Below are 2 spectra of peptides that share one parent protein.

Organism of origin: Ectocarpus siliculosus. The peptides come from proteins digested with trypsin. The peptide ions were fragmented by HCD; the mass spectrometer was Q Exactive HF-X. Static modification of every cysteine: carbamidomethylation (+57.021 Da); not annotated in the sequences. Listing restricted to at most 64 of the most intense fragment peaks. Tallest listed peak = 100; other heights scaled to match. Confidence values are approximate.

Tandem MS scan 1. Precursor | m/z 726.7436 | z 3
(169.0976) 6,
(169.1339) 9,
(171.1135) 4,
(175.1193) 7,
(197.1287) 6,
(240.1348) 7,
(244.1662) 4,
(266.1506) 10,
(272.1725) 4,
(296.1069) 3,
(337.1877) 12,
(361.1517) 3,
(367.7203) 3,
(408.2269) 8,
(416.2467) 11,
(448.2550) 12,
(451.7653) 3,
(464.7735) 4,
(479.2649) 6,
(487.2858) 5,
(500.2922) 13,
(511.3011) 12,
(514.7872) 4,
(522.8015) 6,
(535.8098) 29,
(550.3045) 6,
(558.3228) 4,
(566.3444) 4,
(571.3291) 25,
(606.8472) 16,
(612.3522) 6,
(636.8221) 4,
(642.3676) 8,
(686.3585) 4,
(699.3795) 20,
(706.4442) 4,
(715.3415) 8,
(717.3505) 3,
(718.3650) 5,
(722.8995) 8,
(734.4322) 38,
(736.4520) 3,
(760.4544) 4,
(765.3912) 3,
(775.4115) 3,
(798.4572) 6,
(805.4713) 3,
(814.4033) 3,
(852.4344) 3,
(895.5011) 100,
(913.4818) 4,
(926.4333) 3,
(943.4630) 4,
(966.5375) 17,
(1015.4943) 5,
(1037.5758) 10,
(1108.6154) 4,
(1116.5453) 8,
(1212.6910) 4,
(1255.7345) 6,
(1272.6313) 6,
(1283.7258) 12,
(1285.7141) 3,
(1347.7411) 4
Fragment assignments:
169.0976 int. PA
169.1339 int. PV-CO
171.1135 b2
175.1193 y1
197.1287 int. PV
240.1348 int. PAA
266.1506 int. PAP
272.1725 y2
337.1877 int. PAAP
367.7203 b8^2
408.2269 int. PAAPA
416.2467 b9^2
448.2550 y9^2
464.7735 b10^2
479.2649 int. PPAAAA
500.2922 b11^2
511.3011 y5
535.8098 b12^2
566.3444 b6
571.3291 b13^2
606.8472 b14^2
612.3522 y6
642.3676 b15^2
699.3795 y7
722.8995 y16^2
734.4322 b8
798.4572 y8
895.5011 y9
966.5375 y10
1037.5758 y11
1108.6154 y12
1212.6910 b14
1255.7345 a15
1283.7258 b15
1347.7411 y15
Possible peptides:
1) IGRPAAPAPPAAAAAPVSTPAAPR, confident

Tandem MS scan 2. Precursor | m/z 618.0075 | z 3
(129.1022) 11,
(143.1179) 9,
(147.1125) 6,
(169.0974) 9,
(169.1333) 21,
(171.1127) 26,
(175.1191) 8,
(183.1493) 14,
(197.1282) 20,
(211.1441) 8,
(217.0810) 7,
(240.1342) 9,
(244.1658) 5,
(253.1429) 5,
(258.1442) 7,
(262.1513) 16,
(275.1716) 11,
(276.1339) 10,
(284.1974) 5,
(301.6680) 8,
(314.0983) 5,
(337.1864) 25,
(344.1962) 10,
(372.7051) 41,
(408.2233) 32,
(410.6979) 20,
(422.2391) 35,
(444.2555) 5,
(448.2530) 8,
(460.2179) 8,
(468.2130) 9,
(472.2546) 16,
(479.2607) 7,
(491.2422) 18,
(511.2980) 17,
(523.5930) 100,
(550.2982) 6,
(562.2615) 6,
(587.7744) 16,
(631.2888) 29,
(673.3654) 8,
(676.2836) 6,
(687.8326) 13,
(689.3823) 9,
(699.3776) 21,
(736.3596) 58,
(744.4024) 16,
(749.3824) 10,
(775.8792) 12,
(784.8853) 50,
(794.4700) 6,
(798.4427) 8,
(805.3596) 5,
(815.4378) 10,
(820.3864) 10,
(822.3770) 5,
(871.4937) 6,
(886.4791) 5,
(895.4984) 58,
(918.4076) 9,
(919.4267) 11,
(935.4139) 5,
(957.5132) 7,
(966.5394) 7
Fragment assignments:
169.0974 b2
175.1191 y1
240.1342 b3
337.1864 b4
408.2233 b5
448.2530 y9^2
479.2607 int. PPAAAA
511.2980 y5
673.3654 b8
699.3776 y7
744.4024 b9
798.4427 y8
815.4378 b10
886.4791 b11
895.4984 y9
957.5132 b12
966.5394 y10
Possible peptides:
1) PAAPAPPAAAAAPVSTPAAPR, confident

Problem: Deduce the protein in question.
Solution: Uncharacterized protein (Esi_0048_0111, D7G2R0).

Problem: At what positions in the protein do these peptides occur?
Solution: IGRPAAPAPPAAAAAPVSTPAAPR (217-240), PAAPAPPAAAAAPVSTPAAPR (220-240).

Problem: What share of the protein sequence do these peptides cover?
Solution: The covered part amounts to 24 of 414 residues (6%).